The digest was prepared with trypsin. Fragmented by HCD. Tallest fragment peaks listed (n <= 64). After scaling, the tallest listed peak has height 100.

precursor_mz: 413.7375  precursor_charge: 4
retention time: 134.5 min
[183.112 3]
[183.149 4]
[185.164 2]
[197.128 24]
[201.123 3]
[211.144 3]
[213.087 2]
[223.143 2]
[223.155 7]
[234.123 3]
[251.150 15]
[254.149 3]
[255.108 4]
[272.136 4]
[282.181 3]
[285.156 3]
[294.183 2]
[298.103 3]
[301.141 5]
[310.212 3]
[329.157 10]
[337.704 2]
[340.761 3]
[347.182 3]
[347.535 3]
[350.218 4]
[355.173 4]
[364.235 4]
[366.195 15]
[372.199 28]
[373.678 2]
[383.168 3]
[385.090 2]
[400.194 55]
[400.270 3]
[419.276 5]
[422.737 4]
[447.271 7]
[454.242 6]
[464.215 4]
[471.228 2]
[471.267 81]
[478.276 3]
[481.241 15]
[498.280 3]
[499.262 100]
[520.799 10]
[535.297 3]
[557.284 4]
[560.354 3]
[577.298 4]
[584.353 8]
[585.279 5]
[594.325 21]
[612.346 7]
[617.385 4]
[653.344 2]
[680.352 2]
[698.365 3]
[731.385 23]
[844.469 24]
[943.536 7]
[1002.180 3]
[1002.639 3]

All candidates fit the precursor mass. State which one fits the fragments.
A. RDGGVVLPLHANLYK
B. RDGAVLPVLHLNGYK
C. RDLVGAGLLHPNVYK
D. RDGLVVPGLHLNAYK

B

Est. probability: 99%
Fragment annotation: 183.15 internal LP-CO, 197.13 internal PV, 211.14 internal LP, 223.16 internal LH-CO, 251.15 internal LH, 255.11 b2-NH3, 272.14 b2, 285.16 internal LNG, 310.21 internal VLP, 329.16 b3, 347.54 y9+++, 350.22 internal VLH, 364.24 internal LHL, 366.20 y6++, 372.20 a4, 383.17 b4-NH3, 400.19 b4, 422.74 y7++, 447.27 internal PVLH, 464.22 y4-NH3, 471.27 a5, 478.28 internal LHLN, 481.24 y4, 499.26 b5, 520.80 y9++, 560.35 internal PVLHL, 577.30 y5-NH3, 584.35 a6, 594.33 y5, 612.35 b6, 731.39 y6, 844.47 y7, 943.54 y8